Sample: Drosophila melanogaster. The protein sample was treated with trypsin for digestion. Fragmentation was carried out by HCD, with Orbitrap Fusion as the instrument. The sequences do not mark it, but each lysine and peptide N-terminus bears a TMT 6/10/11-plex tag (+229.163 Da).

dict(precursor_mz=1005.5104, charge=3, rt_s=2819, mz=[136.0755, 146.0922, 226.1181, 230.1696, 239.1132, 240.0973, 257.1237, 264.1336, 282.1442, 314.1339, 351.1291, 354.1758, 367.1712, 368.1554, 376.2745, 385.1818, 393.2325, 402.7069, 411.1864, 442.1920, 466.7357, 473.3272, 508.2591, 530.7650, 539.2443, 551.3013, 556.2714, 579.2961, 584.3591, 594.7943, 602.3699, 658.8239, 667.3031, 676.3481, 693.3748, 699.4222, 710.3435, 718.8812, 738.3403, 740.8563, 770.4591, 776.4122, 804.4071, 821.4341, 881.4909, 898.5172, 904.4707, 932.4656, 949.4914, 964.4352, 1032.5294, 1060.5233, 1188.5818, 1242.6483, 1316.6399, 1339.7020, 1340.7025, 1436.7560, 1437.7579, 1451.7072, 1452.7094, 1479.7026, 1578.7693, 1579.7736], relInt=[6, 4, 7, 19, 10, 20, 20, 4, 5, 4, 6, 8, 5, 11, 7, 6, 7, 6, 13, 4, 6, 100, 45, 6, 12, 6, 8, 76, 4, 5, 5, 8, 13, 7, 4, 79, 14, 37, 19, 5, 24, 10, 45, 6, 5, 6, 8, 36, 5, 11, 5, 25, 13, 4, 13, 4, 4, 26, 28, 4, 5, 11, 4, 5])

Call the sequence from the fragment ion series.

The precursor ion at m/z 1005.5104 carries charge 3+, so its neutral mass is 3013.509 Da.

y ladder from the C-terminus, baseline water + proton = 19.018:
y1 376.2745: +357.2567 = K(+229.16)
y2 473.3272: +97.0527 = P
y3 602.3699: +129.0427 = E
y4 699.4222: +97.0523 = P
y5 770.4591: +71.0369 = A
y6 898.5172: +128.0581 = Q
y? 1242.6483: +344.1311 = a gap of unknown composition
y? 1339.7020: +97.0537 = P
y? 1436.7560: +97.0540 = P
From the last y ion to the intact peptide (MH+): 1577.76 = a gap of unknown composition

b ladder (N-terminus first), start = proton (1.007):
b1 393.2325: +392.2252 = Y with the terminal +229.16
b2 508.2591: +115.0266 = D
b3 579.2961: +71.0370 = A
b4 676.3481: +97.0520 = P
b5 804.4071: +128.0590 = Q
b6 932.4656: +128.0585 = Q
b7 1060.5233: +128.0577 = Q
b8 1188.5818: +128.0585 = Q
b9 1316.6399: +128.0581 = Q
b10 1479.7026: +163.0627 = Y
b11 1578.7693: +99.0667 = V

Reading, N- to C-terminus: YDAPQQQQQYVPP<344.1311>QAPEPK (unresolved stretches are given as masses).

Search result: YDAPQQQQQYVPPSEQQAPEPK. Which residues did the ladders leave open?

The gap of 344.1311 is SEQ, calculated 344.133.
The peptide's calculated mass is 3013.519 Da.

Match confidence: 99%
What each peak is:
Y immonium: 136.08
internal PQ: 226.12
intact tag: 230.17
internal QQ: 257.12
internal PPS-H2O: 264.13
internal PPS: 282.14
internal PSE: 314.13
internal PQQ: 354.18
y1: 376.27
internal QQQ: 385.18
b1: 393.23
internal PPSE: 411.19
internal PSEQ: 442.19
y2: 473.33
b2: 508.26
internal PPSEQ: 539.24
a3: 551.30
b3: 579.30
y3-H2O: 584.36
y3: 602.37
internal PPSEQQ: 667.30
b4: 676.35
y4: 699.42
y11++: 718.88
y5: 770.46
a5: 776.41
b5: 804.41
y6-NH3: 881.49
y6: 898.52
a6: 904.47
b6: 932.47
a7: 1032.53
b7: 1060.52
b8: 1188.58
y9: 1242.65
b9: 1316.64
y10: 1339.70
y10 iso1: 1340.70
y11: 1436.76
y11 iso1: 1437.76
a10: 1451.71
a10 iso1: 1452.71
b10: 1479.70
b11: 1578.77
b11 iso1: 1579.77